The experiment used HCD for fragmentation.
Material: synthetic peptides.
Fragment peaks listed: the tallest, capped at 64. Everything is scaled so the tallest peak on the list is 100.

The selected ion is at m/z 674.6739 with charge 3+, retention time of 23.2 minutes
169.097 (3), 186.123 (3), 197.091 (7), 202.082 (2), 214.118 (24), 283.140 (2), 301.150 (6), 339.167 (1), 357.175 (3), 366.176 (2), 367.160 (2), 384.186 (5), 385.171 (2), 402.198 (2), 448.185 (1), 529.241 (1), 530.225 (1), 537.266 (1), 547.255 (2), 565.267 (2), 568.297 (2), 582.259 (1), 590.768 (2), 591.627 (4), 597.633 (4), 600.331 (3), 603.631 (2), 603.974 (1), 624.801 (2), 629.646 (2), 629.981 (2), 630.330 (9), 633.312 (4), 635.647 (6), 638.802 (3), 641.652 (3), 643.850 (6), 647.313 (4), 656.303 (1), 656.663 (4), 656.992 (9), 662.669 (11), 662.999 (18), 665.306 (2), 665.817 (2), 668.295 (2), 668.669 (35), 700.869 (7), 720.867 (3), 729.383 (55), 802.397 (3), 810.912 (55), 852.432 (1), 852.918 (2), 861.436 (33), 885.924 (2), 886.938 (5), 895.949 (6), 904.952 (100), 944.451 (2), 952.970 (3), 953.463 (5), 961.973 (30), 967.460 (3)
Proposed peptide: VNSTYGNSSRNIVNQNVR
Confidence: almost certain
Not ruled out: -
Modified residues: none
Monoisotopic mass: 2021.0039 Da
Mass error: -2.0 ppm
Intensity explained: 80%
Bonds covered: 11 of 17
Observed mass: 2021.000 Da
Ion assignments:
  630.330 y5+
  600.331 y10++
  643.850 y11++
  700.869 y12++
  729.383 y13++
  810.912 y14++
  861.436 y15++
  904.952 y16++
  961.973 y17++
  641.652 y17+++
  214.118 b2+
  301.150 b3+
  402.198 b4+
  590.768 b11++
  647.313 b12++
  720.867 y13-NH3++
  802.397 y14-NH3++
  852.432 y15-H2O++
  852.918 y15-NH3++
  895.949 y16-H2O++
  952.970 y17-H2O++
  953.463 y17-NH3++
  197.091 b2-NH3+
  283.140 b3-H2O+
  384.186 b4-H2O+
  385.171 b4-NH3+
  547.255 b5-H2O+
  582.259 b11-NH3++
  638.802 b12-NH3++
  186.123 a2+
  668.669 parent-H2O+++
  202.082 internal NS